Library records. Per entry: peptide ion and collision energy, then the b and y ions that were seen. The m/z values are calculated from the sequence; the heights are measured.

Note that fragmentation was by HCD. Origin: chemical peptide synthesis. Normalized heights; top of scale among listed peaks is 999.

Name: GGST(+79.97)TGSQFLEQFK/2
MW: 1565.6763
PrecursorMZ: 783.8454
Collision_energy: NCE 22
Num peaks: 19
147.113 160 y1
202.082 30 b3
294.181 280 y2
383.096 120 b4
422.240 280 y3
484.144 120 b5
551.282 500 y4
628.197 50 b7
664.366 310 y5
726.824 120 y12(2+)
811.435 460 y6
939.493 230 y7
1016.408 100 b10
1026.526 260 y8
1083.547 999 y9
1145.451 130 b11
1184.595 340 y10
1273.510 90 b12
1420.578 60 b13

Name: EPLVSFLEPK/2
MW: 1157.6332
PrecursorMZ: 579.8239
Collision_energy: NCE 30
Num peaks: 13
147.113 100 y1
227.103 60 b2
244.166 589 y2
340.187 20 b3
373.208 60 y3
439.255 20 b4
486.292 70 y4
515.303 50 y9(2+)
633.361 200 y5
720.393 999 y6
786.440 10 b7
819.461 270 y7
932.545 160 y8

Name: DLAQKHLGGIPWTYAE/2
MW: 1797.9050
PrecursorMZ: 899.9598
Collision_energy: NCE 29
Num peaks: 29
148.060 80 y1
219.098 250 y2
229.118 200 b2
300.155 100 b3
382.161 110 y3
428.214 60 b4
460.751 10 b9(2+)
483.209 110 y4
517.293 50 b10(2+)
556.309 20 b5
565.819 60 b11(2+)
658.859 110 b12(2+)
669.288 40 y5
693.368 30 b6
709.383 300 b13(2+)
766.341 699 y6
785.904 40 y14(2+)
790.915 160 b14(2+)
806.452 200 b7
826.433 180 b15(2+)
842.446 30 y15(2+)
863.473 60 b8
879.425 30 y7
920.495 140 b9
1033.579 999 b10
1130.632 30 b11
1316.711 100 b12
1371.706 30 y12
1417.759 40 b13

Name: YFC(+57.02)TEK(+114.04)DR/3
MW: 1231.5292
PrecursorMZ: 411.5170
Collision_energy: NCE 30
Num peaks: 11
175.119 549 y1
290.146 490 y2
311.139 230 b2
381.691 50 y5(2+)
461.706 190 y6(2+)
471.170 110 b3
532.284 579 y3
535.240 80 y7(2+)
661.326 619 y4
762.374 999 y5
922.405 210 y6

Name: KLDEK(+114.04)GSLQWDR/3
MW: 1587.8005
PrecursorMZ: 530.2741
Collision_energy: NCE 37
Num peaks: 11
175.119 789 y1
242.186 50 b2
290.146 190 y2
357.213 100 b3
476.225 999 y3
486.256 100 b4
604.284 779 y4
717.368 240 y5
804.400 180 y6
861.421 420 y7
872.447 120 b7

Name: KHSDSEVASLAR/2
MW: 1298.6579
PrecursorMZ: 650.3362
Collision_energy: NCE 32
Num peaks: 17
175.119 130 y1
266.161 190 b2
353.193 30 b3
446.272 20 y4
468.220 40 b4
517.309 60 y5
555.252 20 b5
586.289 999 y11(2+)
616.378 60 y6
684.295 20 b6
745.420 40 y7
783.363 10 b7
832.452 180 y8
947.479 180 y9
1034.511 739 y10
1125.553 10 b11
1171.570 90 y11

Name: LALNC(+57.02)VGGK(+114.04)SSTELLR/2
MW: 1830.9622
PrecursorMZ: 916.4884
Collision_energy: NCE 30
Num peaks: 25
175.119 90 y1
185.128 140 b2
288.203 60 y2
298.213 60 b3
401.287 70 y3
412.255 80 b4
530.330 30 y4
572.286 70 b5
581.315 20 y10(2+)
630.849 30 y11(2+)
631.377 70 y5
671.354 40 b6
710.864 120 y12(2+)
718.409 120 y6
767.886 140 y13(2+)
805.441 330 y7
824.428 140 y14(2+)
859.946 100 y15(2+)
1027.535 30 b9
1047.579 120 y8
1104.601 250 y9
1161.622 999 y10
1260.691 310 y11
1420.721 190 y12
1534.764 110 y13

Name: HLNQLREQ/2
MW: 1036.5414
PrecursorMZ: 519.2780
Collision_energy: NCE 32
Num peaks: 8
251.150 440 b2
432.220 50 y3
446.243 30 b7(2+)
493.252 30 b4
545.304 50 y4
673.363 90 y5
787.406 999 y6
900.490 619 y7

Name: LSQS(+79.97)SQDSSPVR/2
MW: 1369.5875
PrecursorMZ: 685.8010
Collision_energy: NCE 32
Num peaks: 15
175.119 370 y1
201.123 240 b2
274.187 60 y2
329.182 70 b3
371.240 899 y3
458.272 480 y4
545.304 789 y5
585.743 70 y10(2+)
629.259 80 y11(2+)
660.331 999 y6
788.390 529 y7
826.298 50 b7
875.422 859 y8
1042.420 500 y9
1257.511 90 y11

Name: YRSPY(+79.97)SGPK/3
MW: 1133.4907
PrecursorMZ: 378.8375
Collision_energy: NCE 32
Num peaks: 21
147.113 190 y1
151.097 10 y3(2+)
194.613 50 y4(2+)
204.106 40 b3(2+)
244.166 739 y2
252.632 20 b4(2+)
301.187 599 y3
320.172 539 b2
364.654 230 y6(2+)
374.147 30 b5(2+)
388.219 999 y4
407.204 989 b3
417.663 20 b6(2+)
446.173 20 b7(2+)
486.221 390 y8(2+)
504.257 150 b4
631.249 380 y5
728.302 250 y6
747.286 100 b5
815.333 40 y7
891.340 20 b7

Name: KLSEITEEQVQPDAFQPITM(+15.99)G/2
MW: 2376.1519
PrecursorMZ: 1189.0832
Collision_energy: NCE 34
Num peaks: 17
223.075 140 y2
242.186 20 b2
324.122 689 y3
329.218 10 b3
437.206 40 y4
458.261 30 b4
534.259 999 y5
571.345 80 b5
662.318 60 y6
672.393 30 b6
801.435 60 b7
880.423 10 y8
930.478 70 b8
1058.536 80 b9
1092.503 60 y10
1157.605 110 b10
1285.663 130 b11

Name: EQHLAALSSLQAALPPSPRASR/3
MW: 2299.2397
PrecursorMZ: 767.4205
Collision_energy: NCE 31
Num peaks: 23
175.119 100 y1
258.108 50 b2
395.167 330 b3
434.243 160 y8(2+)
508.251 120 b4
579.289 70 b5
589.812 20 b11(2+)
625.852 40 y12(2+)
650.326 60 b6
682.394 180 y13(2+)
725.910 110 y14(2+)
763.410 40 b7
769.426 270 y15(2+)
770.427 100 y7
825.968 260 y16(2+)
850.442 120 b8
861.487 450 y17(2+)
867.480 160 y8
897.005 999 y18(2+)
906.486 20 b18(2+)
953.547 470 y19(2+)
1022.077 130 y20(2+)
1122.638 30 y11